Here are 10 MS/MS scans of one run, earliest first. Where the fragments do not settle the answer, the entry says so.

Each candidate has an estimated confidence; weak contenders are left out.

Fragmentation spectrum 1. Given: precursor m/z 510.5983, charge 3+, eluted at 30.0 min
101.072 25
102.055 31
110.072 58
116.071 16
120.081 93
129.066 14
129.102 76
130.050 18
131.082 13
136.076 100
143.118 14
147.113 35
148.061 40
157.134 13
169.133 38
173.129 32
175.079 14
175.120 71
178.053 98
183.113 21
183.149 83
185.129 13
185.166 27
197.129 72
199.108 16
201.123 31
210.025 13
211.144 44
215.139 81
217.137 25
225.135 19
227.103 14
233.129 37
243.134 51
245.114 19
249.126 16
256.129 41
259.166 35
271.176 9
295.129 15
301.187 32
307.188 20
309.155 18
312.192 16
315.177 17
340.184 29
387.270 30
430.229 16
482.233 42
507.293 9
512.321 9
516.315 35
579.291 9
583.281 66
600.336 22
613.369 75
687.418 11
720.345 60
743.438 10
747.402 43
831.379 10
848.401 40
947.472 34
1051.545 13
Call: LEPLEVQHTGSYR with an M+1 precursor
Confidence: near certain
Alternative assignments: none in contention
Calculated mass: 1527.7682 Da | Matched intensity: 33% | Order not fixed by the main ion series: L1-E2, L4-E5, G10-Y12
Ions assigned: 101.072 imm(Q), 102.055 imm(E), 110.072 imm(H), 136.076 imm(Y), 175.120 y1+, 215.139 a2+, 243.134 b2+, 312.192 a3+, 340.184 b3+, 482.233 y4+, 583.281 y5+, 720.345 y6+, 831.379 y7-NH3+, 848.401 y7+, 947.472 y8+

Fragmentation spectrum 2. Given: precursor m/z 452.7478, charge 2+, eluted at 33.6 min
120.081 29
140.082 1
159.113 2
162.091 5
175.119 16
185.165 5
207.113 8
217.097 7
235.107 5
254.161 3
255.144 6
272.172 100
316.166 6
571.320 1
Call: FSVIADPR
Confidence: near certain
Alternative assignments: none in contention
Calculated mass: 903.4814 Da | Matched intensity: 93% | Order not fixed by the main ion series: F1-S2, I4-D6
Ions assigned: 120.081 imm(F), 175.119 y1+, 207.113 a2+, 217.097 b2-H2O+, 235.107 b2+, 254.161 y2-H2O+, 255.144 y2-NH3+, 272.172 y2+, 316.166 b3-H2O+, 571.320 y5+

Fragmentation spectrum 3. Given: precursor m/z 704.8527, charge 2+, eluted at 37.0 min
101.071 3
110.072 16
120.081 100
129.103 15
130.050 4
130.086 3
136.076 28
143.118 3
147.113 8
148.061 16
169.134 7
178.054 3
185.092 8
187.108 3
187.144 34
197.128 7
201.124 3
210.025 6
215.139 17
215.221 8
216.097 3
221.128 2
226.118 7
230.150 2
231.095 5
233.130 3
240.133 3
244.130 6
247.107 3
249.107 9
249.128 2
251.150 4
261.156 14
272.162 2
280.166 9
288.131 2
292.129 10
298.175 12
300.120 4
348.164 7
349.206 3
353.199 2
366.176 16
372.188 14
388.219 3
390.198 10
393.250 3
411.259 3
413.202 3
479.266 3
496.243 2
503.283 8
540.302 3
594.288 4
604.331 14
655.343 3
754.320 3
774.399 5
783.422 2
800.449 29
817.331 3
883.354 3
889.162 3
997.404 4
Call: SGFTTDPVTIENK
Confidence: near certain
Alternative assignments: none in contention
Calculated mass: 1407.6882 Da | Matched intensity: 48% | Order not fixed by the main ion series: S1-F3, T4-D6, P7-V8
Ions assigned: 120.081 imm(F), 129.103 y1-H2O+, 130.086 y1-NH3+, 147.113 y1+, 244.130 y2-NH3+, 261.156 y2+, 280.166 PVT-H2O internal, 292.129 b3+, 298.175 PVT internal, 372.188 y3-H2O+, 390.198 y3+, 411.259 PVTI internal, 413.202 TDPV internal, 503.283 y4+, 540.302 PVTIE internal, 604.331 y5+, 783.422 y7-NH3+, 800.449 y7+

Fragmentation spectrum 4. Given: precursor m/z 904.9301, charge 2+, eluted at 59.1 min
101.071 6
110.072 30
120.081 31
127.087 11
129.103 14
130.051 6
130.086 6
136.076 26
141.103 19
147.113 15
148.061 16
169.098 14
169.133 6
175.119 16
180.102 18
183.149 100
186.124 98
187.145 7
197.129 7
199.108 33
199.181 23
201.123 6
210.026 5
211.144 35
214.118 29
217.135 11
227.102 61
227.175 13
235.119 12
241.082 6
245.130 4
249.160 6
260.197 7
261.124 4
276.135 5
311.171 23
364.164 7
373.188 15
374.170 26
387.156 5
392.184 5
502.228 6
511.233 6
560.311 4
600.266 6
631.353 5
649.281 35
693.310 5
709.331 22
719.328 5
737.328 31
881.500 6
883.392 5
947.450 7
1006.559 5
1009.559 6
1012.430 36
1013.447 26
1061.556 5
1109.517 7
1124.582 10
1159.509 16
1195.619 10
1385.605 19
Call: NVPLPEFPEHPFQEE
Confidence: near certain
Alternative assignments: none in contention
Calculated mass: 1807.8417 Da | Matched intensity: 42% | Order not fixed by the main ion series: N1-V2, P5-E6, P8-H10, P11-E14
Ions assigned: 101.071 imm(Q), 110.072 imm(H), 120.081 imm(F), 130.051 y1-H2O+, 148.061 y1+, 186.124 a2+, 214.118 b2+, 311.171 b3+, 364.164 PEH internal, 373.188 PFQ internal, 374.170 PEF internal, 387.156 y3-H2O+, 502.228 PFQE internal, 511.233 FPEH internal, 600.266 PEFPE internal, 649.281 y5+, 693.310 y11++, 737.328 PEFPEH internal, 1012.430 y8+, 1159.509 y9+, 1385.605 y11+

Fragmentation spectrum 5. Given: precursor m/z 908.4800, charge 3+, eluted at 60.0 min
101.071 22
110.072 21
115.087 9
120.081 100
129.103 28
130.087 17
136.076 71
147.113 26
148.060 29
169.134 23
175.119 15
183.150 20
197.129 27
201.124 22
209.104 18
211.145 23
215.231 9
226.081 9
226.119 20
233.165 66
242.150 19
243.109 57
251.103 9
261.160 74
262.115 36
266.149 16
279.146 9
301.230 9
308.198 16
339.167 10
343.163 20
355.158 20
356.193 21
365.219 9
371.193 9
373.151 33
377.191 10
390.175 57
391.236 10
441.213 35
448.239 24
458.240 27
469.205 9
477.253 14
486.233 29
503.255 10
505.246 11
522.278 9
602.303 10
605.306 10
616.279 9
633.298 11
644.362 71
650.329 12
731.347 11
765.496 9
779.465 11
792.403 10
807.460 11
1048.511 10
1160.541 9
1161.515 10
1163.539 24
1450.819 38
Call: HAPAPQEVNSELPPLTIDGIPVSVDK
Confidence: very likely
Alternative assignments: none in contention
Calculated mass: 2722.4178 Da | Matched intensity: 21% | Order not fixed by the main ion series: H1-A2, P3-A4, P5-Q6, V8-E11, P13-I20, P21-V22, S23-D25
Ions assigned: 101.071 imm(Q), 110.072 imm(H), 129.103 y1-H2O+, 130.087 y1-NH3+, 147.113 y1+, 209.104 b2+, 377.191 b4+, 448.239 y4+, 602.303 b6+, 644.362 y6+, 731.347 b7+, 1160.541 b11+, 1450.819 y14+

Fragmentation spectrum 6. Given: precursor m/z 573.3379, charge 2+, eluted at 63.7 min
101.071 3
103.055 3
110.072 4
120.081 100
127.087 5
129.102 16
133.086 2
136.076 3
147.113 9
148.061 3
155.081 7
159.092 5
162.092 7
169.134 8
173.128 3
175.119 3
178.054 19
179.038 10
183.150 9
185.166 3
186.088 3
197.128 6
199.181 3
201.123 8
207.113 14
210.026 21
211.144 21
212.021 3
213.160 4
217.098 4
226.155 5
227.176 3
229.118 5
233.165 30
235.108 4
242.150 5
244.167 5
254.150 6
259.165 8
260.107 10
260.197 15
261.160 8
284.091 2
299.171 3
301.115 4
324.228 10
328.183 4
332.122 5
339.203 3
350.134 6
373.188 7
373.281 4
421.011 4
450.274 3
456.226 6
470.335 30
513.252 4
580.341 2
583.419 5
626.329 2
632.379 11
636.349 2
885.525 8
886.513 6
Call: IFGPVMQILK
Confidence: toss-up
Alternative assignments: none in contention
Ions assigned: 101.071 imm(Q), 120.081 imm(F), 129.102 y1-H2O+, 147.113 y1+, 233.165 a2+, 254.150 GPV internal, 260.197 y2+, 261.160 b2+, 373.188 MQI internal, 373.281 y3+, 456.226 PVMQ internal, 632.379 y5+, 885.525 y8+

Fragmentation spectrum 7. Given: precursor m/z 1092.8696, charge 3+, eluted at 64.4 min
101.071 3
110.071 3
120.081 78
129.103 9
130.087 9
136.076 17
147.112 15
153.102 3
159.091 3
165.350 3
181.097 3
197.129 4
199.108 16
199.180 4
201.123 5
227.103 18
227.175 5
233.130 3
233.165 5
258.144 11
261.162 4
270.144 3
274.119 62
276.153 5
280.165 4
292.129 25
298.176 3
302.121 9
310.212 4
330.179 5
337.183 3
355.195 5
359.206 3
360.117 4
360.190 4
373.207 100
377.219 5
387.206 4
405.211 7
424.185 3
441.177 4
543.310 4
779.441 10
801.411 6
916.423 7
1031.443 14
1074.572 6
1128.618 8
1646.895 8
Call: GSFLLTTFPRPVTVEPM[Oxidation]DQLDDEEGLPEK
Confidence: very likely
Alternative assignments: none in contention
Calculated mass: 3275.5908 Da | Matched intensity: 78% | Order not fixed by the main ion series: G1-F3, L5-L20, G25-L26
Ions assigned: 101.071 imm(Q), 120.081 imm(F), 129.103 y1-H2O+, 130.087 y1-NH3+, 147.112 y1+, 197.129 PV internal, 199.108 EP-CO internal, 199.180 LL-CO internal, 201.123 VT internal, 227.103 EP internal, 227.175 LL internal, 258.144 y2-H2O+, 274.119 b3-H2O+, 276.153 y2+, 280.165 PVT-H2O internal, 292.129 b3+, 298.176 PVT internal, 355.195 y3-H2O+, 373.207 y3+, 377.219 a4+, 387.206 b4-H2O+, 405.211 b4+, 543.310 y5+, 801.411 y7+, 916.423 y8+, 1031.443 y9+

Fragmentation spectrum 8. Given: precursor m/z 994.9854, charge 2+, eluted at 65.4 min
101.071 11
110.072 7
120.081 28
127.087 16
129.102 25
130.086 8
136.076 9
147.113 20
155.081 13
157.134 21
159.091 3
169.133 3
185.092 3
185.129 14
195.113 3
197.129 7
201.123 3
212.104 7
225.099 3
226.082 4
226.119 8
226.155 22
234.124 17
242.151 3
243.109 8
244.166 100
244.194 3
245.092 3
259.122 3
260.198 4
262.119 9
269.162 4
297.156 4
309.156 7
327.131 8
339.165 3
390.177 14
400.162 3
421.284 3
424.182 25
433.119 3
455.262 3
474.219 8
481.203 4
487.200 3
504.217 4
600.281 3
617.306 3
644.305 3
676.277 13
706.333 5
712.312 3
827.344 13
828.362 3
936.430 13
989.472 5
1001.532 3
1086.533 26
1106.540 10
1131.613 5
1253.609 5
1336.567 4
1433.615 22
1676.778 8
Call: ALAGPPNDFGLFLSDDDPK
Confidence: near certain
Alternative assignments: none in contention
Calculated mass: 1987.9527 Da | Matched intensity: 56% | Order not fixed by the main ion series: A1-L2, A3-G4, P5-D8, G10-L11, F12-L13, S14-D15
Ions assigned: 120.081 imm(F), 129.102 y1-H2O+, 130.086 y1-NH3+, 147.113 y1+, 157.134 a2+, 185.129 b2+, 226.119 AGP internal, 226.155 y2-H2O+, 242.151 LAG internal, 244.166 y2+, 309.156 PPN internal, 327.131 PND internal, 424.182 PPND internal, 433.119 SDDD internal, 474.219 y4+, 644.305 PNDFGL internal, 676.277 y6+, 936.430 y8+, 1106.540 y10+, 1253.609 y11+, 1676.778 y15+

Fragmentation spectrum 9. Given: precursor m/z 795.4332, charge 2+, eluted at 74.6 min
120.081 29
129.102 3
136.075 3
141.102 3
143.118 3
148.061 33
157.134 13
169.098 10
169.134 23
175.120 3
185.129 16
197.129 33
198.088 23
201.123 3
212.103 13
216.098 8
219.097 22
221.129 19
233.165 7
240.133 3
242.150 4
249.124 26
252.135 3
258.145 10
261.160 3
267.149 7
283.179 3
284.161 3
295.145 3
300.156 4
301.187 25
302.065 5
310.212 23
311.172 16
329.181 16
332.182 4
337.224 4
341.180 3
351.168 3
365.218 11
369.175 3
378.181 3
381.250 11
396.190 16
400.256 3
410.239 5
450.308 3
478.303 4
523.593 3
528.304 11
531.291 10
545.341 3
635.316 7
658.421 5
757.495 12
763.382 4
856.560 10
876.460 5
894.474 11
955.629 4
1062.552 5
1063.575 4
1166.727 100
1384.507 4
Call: TFFLQSGLPAPVLAE
Confidence: near certain
Alternative assignments: none in contention
Calculated mass: 1588.8501 Da | Matched intensity: 41% | Order not fixed by the main ion series: T1-F2, L4-L8, P9-A10, P11-V12
Ions assigned: 120.081 imm(F), 148.061 y1+, 219.097 y2+, 221.129 a2+, 240.133 SGL-H2O internal, 249.124 b2+, 258.145 SGL internal, 310.212 PVL internal, 311.172 LQS-H2O internal, 329.181 LQS internal, 332.182 y3+, 365.218 PAPV internal, 378.181 b3-H2O+, 381.250 APVL internal, 396.190 b3+, 478.303 PAPVL internal, 528.304 y5+, 763.382 b7-H2O+, 876.460 b8-H2O+, 894.474 b8+, 1062.552 b10+, 1063.575 y11-H2O+

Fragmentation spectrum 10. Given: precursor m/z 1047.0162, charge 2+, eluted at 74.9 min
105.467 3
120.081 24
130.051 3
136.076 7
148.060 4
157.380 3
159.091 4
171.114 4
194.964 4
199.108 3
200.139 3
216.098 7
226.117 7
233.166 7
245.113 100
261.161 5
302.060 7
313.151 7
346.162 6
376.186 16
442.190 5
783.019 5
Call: FLDM[Oxidation]PQSPLFTLNLNTPE
Confidence: likely
Alternative assignments: none in contention
Ions assigned: 120.081 imm(F), 130.051 y1-H2O+, 148.060 y1+, 171.114 TP-CO internal, 199.108 TP internal, 216.098 QS internal, 226.117 PQ internal, 233.166 a2+, 245.113 y2+, 261.161 b2+, 313.151 PQS internal, 346.162 y3+, 376.186 b3+, 442.190 y4-H2O+

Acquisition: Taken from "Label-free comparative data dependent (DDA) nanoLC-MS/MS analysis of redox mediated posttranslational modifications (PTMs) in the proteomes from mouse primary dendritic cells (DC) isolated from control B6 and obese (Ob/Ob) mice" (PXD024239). Sample source (organism): Mus musculus. The enzyme used for digestion was trypsin. The spectra were recorded on Q Exactive HF.